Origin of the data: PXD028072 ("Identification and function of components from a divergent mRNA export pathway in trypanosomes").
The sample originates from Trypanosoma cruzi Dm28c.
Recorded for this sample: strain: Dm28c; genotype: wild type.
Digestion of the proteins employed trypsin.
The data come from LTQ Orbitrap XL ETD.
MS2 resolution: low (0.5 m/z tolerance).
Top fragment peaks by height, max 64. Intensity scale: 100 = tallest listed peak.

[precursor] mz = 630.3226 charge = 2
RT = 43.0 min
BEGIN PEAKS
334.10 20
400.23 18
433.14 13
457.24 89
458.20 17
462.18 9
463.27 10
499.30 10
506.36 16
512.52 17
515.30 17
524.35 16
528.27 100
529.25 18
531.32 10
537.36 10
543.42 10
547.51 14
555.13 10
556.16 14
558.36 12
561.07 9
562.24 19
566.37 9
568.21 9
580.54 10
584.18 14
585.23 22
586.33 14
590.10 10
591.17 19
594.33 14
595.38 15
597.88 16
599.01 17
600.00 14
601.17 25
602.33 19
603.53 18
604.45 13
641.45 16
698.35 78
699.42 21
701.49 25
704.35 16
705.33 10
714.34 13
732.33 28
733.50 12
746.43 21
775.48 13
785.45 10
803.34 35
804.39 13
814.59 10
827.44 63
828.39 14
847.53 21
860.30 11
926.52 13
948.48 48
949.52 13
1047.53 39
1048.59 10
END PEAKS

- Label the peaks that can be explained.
  400.23 → y3 +PQR
457.24 → y4 +G
528.27 → y5 +A
641.45 → y6 +I
698.35 → y7 +G
827.44 → y8 +E
926.52 → y9 +V
334.10 → b3 +FGE
433.14 → b4 +V
562.24 → b5 +E
732.33 → b7 +GI
803.34 → b8 +A
714.34 → b7-H2O
458.20 → y4 13C
529.25 → y5 13C
699.42 → y7 13C
733.50 → b7 13C
804.39 → b8 13C
828.39 → y8 13C

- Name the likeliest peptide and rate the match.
  - FGEVEGIAGPQR, 99%